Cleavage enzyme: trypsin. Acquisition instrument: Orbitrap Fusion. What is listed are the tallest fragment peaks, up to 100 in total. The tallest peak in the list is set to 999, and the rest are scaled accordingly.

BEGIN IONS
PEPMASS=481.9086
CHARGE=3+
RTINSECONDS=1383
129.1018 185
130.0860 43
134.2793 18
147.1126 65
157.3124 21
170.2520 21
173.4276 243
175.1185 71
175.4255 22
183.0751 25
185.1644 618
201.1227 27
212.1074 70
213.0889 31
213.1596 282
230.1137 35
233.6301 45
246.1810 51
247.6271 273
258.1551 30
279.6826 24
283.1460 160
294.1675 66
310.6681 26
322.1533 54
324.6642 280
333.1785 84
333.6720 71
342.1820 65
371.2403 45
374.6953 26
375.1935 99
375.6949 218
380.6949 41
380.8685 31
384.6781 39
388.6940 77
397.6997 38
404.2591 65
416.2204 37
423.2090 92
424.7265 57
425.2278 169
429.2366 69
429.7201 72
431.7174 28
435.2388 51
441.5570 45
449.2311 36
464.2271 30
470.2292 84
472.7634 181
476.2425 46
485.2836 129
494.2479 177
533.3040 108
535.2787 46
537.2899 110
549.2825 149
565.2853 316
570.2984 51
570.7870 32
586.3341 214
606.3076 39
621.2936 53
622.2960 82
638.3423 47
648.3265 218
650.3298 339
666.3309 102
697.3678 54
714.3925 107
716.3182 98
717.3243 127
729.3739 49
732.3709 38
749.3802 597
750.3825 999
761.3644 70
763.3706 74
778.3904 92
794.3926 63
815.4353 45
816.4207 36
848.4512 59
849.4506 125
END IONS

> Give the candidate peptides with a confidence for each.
{"RHEAATQTNIM(ox)R": "99%"}

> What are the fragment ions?
175.1185 (y1); 212.1074 (b3²⁺); 247.6271 (b4²⁺); 258.1551 (y2-CH4SO); 283.1460 (b5²⁺); 294.1675 (b2); 322.1533 (y2); 324.6642 (b6-H2O²⁺); 333.6720 (b6²⁺); 371.2403 (y3-CH4SO); 380.6949 (y6-H2O²⁺); 388.6940 (b7-H2O²⁺); 397.6997 (b7²⁺); 423.2090 (b3); 435.2388 (y3); 485.2836 (y4-CH4SO); 494.2479 (b4); 537.2899 (a5); 549.2825 (y4); 565.2853 (b5); 586.3341 (y5-CH4SO); 638.3423 (a6); 648.3265 (b6-H2O); 650.3298 (y5); 666.3309 (b6); 714.3925 (y6-CH4SO); 761.3644 (y6-NH3); 778.3904 (y6); 794.3926 (b7); 815.4353 (y7-CH4SO)
Further peaks fit a co-eluting peptide: IVTDETRK [z=2] - 147.1126 (y1); 213.1596 (b2); 404.2591 (y3); 429.2366 (b4); 533.3040 (y4); 749.3802 (y6); 848.4512 (y7)